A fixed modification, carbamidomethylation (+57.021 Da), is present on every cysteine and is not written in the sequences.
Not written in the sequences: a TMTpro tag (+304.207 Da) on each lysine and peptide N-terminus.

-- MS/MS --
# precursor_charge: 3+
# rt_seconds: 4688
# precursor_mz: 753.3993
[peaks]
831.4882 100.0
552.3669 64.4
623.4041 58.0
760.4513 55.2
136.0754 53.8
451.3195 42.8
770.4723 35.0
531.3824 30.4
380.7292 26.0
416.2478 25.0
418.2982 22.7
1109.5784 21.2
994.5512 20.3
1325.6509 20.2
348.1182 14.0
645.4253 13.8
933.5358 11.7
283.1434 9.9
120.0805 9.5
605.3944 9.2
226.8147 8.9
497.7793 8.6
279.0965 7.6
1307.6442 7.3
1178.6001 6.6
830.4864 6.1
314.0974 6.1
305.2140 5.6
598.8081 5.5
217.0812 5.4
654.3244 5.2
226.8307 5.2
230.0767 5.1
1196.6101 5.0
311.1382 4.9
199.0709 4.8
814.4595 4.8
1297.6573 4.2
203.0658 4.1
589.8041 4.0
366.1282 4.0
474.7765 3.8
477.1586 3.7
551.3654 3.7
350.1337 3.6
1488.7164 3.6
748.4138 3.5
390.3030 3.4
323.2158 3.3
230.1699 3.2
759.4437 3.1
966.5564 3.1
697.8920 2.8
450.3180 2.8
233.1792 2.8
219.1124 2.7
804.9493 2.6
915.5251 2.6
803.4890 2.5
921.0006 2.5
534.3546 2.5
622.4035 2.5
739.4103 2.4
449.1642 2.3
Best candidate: LINDAYDSEYFATK
Reliability: confident, 99%
Close rivals: none
Mods: only the fixed ones | Calculated monoisotopic mass: 2257.1764 Da | Precursor error: -0.1 ppm | Cleavages seen: 13 of 13 | Precursor neutral mass: 2257.176 Da
Fragment assignments: 451.3195 -> y1, 552.3669 -> y2, 623.4041 -> y3, 770.4723 -> y4, 933.5358 -> y5, 418.2982 -> b1, 531.3824 -> b2, 645.4253 -> b3, 760.4513 -> b4, 831.4882 -> b5, 994.5512 -> b6, 1109.5784 -> b7, 1196.6101 -> b8, 1325.6509 -> b9, 1488.7164 -> b10, 534.3546 -> y2-18, 605.3944 -> y3-18, 915.5251 -> y5-18, 814.4595 -> b5-17, 1178.6001 -> b8-18, 1307.6442 -> b9-18, 390.3030 -> a1, 803.4890 -> a5, 966.5564 -> a6, 1297.6573 -> a9, 199.0709 -> int(SE-18), 203.0658 -> int(DS), 217.0812 -> int(SE), 219.1124 -> int(FA), 230.0767 -> int(ND), 279.0965 -> int(YD), 283.1434 -> int(YF-28), 311.1382 -> int(YF), 348.1182 -> int(YDS-18), 350.1337 -> int(DAY), 366.1282 -> int(YDS), 120.0805 -> imm(F), 136.0754 -> imm(Y), 305.2140 -> cleaved tag

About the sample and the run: Digested with trypsin. Note that the instrument was Orbitrap Fusion Lumos.